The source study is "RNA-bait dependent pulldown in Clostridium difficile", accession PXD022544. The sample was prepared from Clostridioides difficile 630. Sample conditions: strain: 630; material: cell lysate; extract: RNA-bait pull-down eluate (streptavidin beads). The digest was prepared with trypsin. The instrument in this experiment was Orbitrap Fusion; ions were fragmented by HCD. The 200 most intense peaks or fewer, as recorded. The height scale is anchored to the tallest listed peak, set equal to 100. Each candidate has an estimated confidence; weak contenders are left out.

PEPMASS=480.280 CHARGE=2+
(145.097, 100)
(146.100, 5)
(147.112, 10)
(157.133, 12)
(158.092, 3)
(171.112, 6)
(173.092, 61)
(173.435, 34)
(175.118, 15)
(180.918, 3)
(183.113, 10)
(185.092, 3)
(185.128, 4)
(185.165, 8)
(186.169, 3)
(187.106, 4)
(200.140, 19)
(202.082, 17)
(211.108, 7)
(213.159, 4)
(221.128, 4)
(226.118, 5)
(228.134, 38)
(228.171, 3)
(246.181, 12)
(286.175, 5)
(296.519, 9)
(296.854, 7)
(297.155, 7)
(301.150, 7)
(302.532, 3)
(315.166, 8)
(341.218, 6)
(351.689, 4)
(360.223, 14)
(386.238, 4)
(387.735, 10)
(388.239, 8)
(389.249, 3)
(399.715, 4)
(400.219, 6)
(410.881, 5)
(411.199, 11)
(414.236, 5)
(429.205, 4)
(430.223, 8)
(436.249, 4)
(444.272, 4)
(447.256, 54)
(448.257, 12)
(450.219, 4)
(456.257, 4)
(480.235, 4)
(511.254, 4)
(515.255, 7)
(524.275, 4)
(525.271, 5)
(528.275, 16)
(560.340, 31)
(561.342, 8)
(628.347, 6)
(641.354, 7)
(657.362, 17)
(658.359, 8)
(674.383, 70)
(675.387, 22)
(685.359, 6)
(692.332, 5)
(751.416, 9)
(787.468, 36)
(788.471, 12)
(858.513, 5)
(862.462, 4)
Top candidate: TAINISNVK - 99%
Intensity explained: 69%
Bonds covered: 8 of 8
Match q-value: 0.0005
Measured neutral mass: 958.545 Da
Order taken from the database: none
Annotated peaks:
145.097 → a2
146.100 → a2 M+1
147.112 → y1
157.133 → AI-28 internal
173.092 → b2
185.128 → AI internal
200.140 → IN-28 internal
202.082 → SN internal
228.134 → IN internal
228.171 → y2-18
246.181 → y2
286.175 → b3
297.155 → NIS-18 internal
301.150 → SNV internal
315.166 → NIS internal
341.218 → INI internal
360.223 → y3
400.219 → b4
414.236 → ISNV internal
447.256 → y4
448.257 → y4 M+1
560.340 → y5
561.342 → y5 M+1
657.362 → y6-17
658.359 → y6-17 M+1
674.383 → y6
675.387 → y6 M+1
787.468 → y7
788.471 → y7 M+1
858.513 → y8